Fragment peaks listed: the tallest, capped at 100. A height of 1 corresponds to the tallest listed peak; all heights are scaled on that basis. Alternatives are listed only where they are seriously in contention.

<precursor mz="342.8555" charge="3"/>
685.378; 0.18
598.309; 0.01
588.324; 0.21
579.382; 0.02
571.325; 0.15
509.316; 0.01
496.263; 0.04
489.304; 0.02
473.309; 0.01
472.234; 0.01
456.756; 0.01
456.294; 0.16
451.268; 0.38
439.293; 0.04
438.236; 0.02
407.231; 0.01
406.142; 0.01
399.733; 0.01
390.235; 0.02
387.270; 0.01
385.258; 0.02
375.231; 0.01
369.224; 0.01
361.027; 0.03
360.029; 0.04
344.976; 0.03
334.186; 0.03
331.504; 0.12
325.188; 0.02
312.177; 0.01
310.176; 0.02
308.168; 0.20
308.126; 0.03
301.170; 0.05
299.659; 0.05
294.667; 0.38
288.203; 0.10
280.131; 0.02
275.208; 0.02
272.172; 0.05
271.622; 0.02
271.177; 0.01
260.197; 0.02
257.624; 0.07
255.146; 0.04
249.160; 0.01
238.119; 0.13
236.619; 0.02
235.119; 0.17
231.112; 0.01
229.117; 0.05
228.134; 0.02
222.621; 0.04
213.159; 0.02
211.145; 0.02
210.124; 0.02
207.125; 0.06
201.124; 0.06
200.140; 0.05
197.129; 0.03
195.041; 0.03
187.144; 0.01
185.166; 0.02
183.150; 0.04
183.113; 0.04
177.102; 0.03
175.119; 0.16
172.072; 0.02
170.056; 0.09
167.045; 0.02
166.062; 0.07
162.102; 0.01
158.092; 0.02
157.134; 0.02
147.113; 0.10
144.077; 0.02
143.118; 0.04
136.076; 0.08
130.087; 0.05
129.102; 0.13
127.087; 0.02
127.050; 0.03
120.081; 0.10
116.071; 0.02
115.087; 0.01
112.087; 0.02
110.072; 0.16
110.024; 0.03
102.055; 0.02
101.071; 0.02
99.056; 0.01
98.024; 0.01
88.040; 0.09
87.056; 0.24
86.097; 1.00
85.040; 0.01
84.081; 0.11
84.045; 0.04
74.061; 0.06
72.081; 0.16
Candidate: NGGIPHYLR (confidence 99%)
Chemical formula: C46H71N15O12; Calculated monoisotopic mass: 1025.5407 Da; Error: +3.9 ppm; Explained intensity: 51%; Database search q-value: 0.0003; From protein: CLIP-associating protein 1 (CLASP1, Q7Z460); Observed mass: 1025.545 Da; Order taken from the database: none
Peak identities:
175.119 y1 +R
288.203 y2 +L
451.268 y3 +Y
588.324 y4 +H
294.667 y4²⁺
685.378 y5 +P
399.733 y6²⁺ +I
456.756 y8²⁺ +GG
172.072 b2 +NG
158.092 y1-NH3
271.177 y2-NH3
280.131 b6-NH3²⁺
87.056 a1
144.077 a2
183.150 int IP-CO
207.125 int PH-CO
211.145 int IP
228.134 int GGI
235.119 int PH
325.188 int GGIP
86.097 L/I immonium
110.072 H immonium
112.087 R-NH3 immonium
136.076 Y immonium

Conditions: This one is from Homo sapiens. Conditions of this sample: material: anti-Flag immunoprecipitate from whole-cell lysate; extract: Flag affinity pull-down, SDS-PAGE gel bands. Protein cleavage by trypsin. Instrument: Q Exactive HF, HCD.